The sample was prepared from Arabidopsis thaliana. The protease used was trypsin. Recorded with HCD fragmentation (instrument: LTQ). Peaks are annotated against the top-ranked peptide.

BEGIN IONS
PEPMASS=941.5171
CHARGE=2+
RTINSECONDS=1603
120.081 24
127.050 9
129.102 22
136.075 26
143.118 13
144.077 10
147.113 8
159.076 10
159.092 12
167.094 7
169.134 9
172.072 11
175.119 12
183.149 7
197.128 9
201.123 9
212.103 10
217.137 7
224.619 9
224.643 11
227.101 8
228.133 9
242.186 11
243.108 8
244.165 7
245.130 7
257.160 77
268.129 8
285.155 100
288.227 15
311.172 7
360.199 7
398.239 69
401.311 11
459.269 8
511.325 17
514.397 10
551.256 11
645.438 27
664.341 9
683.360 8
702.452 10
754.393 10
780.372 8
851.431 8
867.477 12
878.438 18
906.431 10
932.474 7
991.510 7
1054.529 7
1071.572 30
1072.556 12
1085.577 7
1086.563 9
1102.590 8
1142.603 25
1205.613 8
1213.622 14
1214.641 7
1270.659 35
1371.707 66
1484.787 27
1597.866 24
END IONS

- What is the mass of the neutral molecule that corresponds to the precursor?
  1881.020 Da. Working: subtract the proton mass 1.00728 from the m/z, then multiply by 2.

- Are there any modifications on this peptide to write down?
  Yes, the following: carbamidomethylation on the N-terminus.

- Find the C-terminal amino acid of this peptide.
  It is arginine (R).

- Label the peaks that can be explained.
  175.119 is y1 +R, 360.199 is y3 +AN, 459.269 is y4 +V, 683.360 is y6 +SH, 754.393 is y7 +A, 867.477 is y8 +I, 1071.572 is y10 +GF, 1142.603 is y11 +A, 1270.659 is y13 +GA, 1371.707 is y14 +T, 1484.787 is y15 +I, 1597.866 is y16 +L, 172.072 is b1 +[+57.0215]-N, 285.155 is b2 +I, 398.239 is b3 +L, 511.325 is b4 +I, 1054.529 is y10-NH3, 268.129 is b2-NH3, 144.077 is a1, 257.160 is a2, 159.076 is internal TG, 120.081 is imm. F

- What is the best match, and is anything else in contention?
  * [+57.0215]-NILITGAAGFIASHVANR - 0.85
* something unlisted - 0.15

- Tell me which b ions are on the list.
  b1, b2, b3 and b4.

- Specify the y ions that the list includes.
  y1, y3, y4, y6, y7, y8, y10, y11, y13, y14, y15 and y16.

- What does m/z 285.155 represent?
  The identity of the m/z 285.155 peak is b2: the first 2 residues (NI), charge 1+.

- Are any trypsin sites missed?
  Zero.